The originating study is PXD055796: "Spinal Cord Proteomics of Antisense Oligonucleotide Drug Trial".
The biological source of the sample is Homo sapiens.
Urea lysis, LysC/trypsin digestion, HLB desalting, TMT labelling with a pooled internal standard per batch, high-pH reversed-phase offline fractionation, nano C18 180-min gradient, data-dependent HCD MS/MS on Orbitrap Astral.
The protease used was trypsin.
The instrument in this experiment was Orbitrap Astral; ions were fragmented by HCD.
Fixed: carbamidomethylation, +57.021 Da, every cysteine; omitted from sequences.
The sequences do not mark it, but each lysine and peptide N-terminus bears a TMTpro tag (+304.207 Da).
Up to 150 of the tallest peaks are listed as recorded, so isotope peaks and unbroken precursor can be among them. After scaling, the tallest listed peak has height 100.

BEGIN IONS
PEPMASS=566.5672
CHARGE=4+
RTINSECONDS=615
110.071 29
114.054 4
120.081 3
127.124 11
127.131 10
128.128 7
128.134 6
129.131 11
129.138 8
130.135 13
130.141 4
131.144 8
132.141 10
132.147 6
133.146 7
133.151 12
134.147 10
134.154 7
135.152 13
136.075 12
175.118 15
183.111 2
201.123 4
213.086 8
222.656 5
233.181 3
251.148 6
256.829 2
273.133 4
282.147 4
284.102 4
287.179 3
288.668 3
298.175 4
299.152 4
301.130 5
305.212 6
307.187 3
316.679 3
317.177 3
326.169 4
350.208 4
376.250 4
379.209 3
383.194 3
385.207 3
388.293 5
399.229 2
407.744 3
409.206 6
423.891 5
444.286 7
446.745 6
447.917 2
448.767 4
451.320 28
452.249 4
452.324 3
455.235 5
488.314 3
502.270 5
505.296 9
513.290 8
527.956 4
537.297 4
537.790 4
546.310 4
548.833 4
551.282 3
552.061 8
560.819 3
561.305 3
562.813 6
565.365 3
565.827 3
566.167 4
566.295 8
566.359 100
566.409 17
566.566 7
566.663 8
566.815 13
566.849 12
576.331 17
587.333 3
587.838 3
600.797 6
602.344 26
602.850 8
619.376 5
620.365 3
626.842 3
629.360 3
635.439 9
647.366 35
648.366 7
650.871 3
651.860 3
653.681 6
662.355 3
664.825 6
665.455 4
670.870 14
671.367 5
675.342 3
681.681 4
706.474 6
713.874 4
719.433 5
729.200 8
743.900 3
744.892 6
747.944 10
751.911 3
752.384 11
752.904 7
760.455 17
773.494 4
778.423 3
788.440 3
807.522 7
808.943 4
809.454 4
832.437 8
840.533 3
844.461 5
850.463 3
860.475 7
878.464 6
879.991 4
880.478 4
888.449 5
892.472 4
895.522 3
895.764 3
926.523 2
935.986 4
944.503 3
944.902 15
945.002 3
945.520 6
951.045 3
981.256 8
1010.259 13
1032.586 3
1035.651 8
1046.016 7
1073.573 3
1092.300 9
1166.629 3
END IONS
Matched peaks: 175.12 y1, 222.66 y3²⁺, 287.18 y4²⁺, 602.34 y9²⁺, 670.87 y10²⁺, 808.94 y12²⁺, 844.46 y13²⁺, 879.99 y14²⁺, 944.50 y15²⁺, 376.25 b1, 505.30 b2, 576.33 b3, 647.37 b4, 760.46 b5, 587.33 b8²⁺, 832.44 y6-NH3, 945.52 y7-NH3, 1073.57 y8-NH3, 537.30 y8-NH3²⁺, 662.36 y10-NH3²⁺, 743.90 y11-NH3²⁺, 935.99 y15-NH3²⁺, 629.36 b4-H2O, 619.38 a4, 566.57 precursor⁴⁺, 379.21 internal HLQ, 385.21 internal EAAI, 110.07 imm. H, 120.08 imm. F, 136.08 imm. Y, 305.21 cleaved tag, 127.12 reporter, 127.13 reporter, 128.13 reporter, 128.13 reporter, 129.13 reporter, 129.14 reporter, 130.14 reporter, 130.14 reporter, 131.14 reporter, 132.14 reporter, 132.15 reporter, 133.15 reporter, 133.15 reporter, 134.15 reporter, 134.15 reporter, 135.15 reporter, 566.82 precursor⁴⁺+i, 587.84 b8²⁺+i, 602.85 y9²⁺+i, 648.37 b4+i, 671.37 y10²⁺+i, 945.00 y15²⁺+i
Rank 1: AEAAIYHLQLFEELRR (prob. 99%)
Mass error: -2.1 ppm
Bonds covered: 11 of 15
From protein: Pyruvate kinase PKM (PKM, P14618)
Position in protein: 385-400
Measured neutral mass: 2262.240 Da